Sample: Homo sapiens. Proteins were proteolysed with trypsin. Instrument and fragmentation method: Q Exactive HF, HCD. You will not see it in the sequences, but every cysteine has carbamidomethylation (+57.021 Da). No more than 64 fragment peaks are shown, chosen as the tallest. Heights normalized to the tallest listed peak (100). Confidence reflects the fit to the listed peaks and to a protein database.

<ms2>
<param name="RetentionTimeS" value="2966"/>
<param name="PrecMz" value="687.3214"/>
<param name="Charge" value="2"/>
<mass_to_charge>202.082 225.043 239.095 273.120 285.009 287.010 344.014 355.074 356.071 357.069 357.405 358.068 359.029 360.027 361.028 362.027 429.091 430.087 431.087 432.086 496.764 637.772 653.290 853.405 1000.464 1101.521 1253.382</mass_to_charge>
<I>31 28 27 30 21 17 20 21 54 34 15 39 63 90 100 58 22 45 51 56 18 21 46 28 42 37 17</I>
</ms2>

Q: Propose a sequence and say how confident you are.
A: NSATFK(+72.02)SFEDR, fairly high

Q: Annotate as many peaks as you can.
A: 202.08 -> b2; 273.12 -> b3; 653.29 -> y5; 853.41 -> y6; 1101.52 -> y8

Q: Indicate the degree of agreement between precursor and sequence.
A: Calc. m/z 687.3202, error +1.7 ppm.